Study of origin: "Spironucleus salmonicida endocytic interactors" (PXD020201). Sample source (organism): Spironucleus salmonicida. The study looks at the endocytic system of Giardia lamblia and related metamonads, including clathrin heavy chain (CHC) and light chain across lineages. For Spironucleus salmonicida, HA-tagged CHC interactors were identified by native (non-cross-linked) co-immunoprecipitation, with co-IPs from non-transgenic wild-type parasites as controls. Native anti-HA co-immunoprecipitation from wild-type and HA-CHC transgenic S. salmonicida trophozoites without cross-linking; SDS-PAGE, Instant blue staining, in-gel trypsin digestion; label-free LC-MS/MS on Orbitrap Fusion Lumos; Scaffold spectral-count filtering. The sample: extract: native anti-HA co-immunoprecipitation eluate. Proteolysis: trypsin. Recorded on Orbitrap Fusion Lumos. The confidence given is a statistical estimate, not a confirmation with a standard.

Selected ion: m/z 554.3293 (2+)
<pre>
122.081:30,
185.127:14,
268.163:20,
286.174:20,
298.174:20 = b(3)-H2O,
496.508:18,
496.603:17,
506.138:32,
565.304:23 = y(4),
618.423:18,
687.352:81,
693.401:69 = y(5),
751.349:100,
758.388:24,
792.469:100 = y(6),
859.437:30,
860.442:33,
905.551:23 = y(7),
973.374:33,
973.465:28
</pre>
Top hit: TTIVKNYLR, probability 99%
Modified residues: none
Elemental formula: C50H86N14O14
Monoisotopic mass: 1106.6448 Da
Matched intensity: 32%
Backbone bonds with an ion: 4 of 8
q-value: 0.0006